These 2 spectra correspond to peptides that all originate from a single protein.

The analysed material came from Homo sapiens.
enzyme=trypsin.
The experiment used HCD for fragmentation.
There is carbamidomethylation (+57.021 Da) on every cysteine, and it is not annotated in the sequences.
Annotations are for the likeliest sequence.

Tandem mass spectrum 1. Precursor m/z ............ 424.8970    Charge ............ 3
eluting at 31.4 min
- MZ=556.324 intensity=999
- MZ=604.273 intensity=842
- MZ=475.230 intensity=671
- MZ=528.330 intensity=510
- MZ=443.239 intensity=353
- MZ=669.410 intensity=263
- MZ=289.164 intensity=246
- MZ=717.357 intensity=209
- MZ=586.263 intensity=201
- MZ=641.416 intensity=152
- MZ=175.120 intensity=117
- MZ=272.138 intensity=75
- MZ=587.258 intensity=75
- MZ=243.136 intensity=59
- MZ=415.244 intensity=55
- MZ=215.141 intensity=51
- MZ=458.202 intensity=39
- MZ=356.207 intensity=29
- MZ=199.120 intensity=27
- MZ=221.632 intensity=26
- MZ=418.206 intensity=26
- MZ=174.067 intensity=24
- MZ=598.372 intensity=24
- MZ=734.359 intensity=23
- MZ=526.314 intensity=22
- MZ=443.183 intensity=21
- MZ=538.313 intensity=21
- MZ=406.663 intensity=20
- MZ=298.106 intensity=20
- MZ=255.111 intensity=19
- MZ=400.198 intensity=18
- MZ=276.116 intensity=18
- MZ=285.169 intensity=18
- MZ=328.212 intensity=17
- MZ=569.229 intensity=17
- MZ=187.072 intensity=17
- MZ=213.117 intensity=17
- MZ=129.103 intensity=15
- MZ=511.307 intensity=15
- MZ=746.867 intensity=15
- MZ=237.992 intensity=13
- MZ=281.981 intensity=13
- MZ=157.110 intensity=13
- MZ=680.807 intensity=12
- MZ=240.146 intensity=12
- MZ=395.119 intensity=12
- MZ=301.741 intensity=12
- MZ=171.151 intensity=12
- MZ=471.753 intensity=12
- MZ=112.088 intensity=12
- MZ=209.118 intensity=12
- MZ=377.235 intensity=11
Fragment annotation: 175.120 (y1 +R) | 289.164 (y2 +N) | 418.206 (y3 +E) | 475.230 (y4 +G) | 604.273 (y5 +E) | 717.357 (y6 +L) | 285.169 (b2 +RQ) | 356.207 (b3 +A) | 443.239 (b4 +S) | 556.324 (b5 +I) | 669.410 (b6 +L) | 157.110 (y1-H2O) | 272.138 (y2-NH3) | 400.198 (y3-H2O) | 458.202 (y4-NH3) | 586.263 (y5-H2O) | 213.117 (b4-H2O^2) | 538.313 (b5-H2O) | 328.212 (a3) | 415.244 (a4) | 528.330 (a5) | 641.416 (a6) | 187.072 (EG internal) | 215.141 (LE-CO internal) | 243.136 (LE internal) | 112.088 (imm. R-NH3)
Hits:
- RQASILEGENR	99%

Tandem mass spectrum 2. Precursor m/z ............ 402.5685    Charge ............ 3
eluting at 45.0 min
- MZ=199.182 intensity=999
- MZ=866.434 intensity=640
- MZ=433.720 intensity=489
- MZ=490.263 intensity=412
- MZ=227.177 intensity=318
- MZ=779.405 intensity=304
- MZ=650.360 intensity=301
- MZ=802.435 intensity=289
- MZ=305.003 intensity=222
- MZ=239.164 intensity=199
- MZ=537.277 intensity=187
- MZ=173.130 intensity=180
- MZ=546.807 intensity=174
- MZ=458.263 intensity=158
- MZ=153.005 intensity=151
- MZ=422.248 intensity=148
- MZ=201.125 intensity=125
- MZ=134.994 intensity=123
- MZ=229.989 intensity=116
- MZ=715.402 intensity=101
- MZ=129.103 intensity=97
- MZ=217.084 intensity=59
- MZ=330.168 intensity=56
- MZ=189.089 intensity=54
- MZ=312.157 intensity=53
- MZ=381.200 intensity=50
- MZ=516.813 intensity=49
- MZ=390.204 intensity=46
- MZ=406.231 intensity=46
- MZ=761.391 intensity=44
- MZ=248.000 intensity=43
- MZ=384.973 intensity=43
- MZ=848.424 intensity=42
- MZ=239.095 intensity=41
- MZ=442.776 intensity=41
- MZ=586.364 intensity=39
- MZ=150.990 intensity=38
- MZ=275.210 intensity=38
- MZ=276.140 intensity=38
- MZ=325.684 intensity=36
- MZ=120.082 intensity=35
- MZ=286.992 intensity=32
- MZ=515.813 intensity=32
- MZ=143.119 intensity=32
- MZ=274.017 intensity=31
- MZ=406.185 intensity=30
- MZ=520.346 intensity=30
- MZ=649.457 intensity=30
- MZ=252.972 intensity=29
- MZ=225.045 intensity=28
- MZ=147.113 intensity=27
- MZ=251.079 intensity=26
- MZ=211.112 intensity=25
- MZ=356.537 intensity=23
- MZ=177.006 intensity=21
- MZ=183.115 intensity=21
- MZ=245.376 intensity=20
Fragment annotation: 147.113 (y1 +K) | 275.210 (y2 +K) | 422.248 (y3 +M(+15.99)) | 537.277 (y4 +D) | 650.360 (y5 +L) | 325.684 (y5^2) | 779.405 (y6 +E) | 390.204 (y6^2) | 866.434 (y7 +S) | 433.720 (y7^2) | 490.263 (y8^2 +L) | 546.807 (y9^2 +L) | 227.177 (b2 +LL) | 129.103 (y1-H2O) | 586.364 (y5-CH4SO) | 715.402 (y6-CH4SO) | 761.391 (y6-H2O) | 381.200 (y6-H2O^2) | 802.435 (y7-CH4SO) | 848.424 (y7-H2O) | 458.263 (y8-CH4SO^2) | 199.182 (a2) | 173.130 (LS-CO internal) | 183.115 (LS-H2O internal) | 189.089 (SE-CO internal) | 201.125 (LS internal) | 217.084 (SE internal) | 276.140 (M(+15.99)K internal) | 312.157 (LSE-H2O internal) | 330.168 (LSE internal)
Hits:
- LLLSELDM(+15.99)KK	99%

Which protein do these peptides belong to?
Coiled-coil domain-containing protein 33 (CCDC33, Q8N5R6).

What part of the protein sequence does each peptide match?
RQASILEGENR (654-664), LLLSELDMKK (695-704).

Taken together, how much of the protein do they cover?
The sequence coverage is 21 of 958 residues, equal to 2%.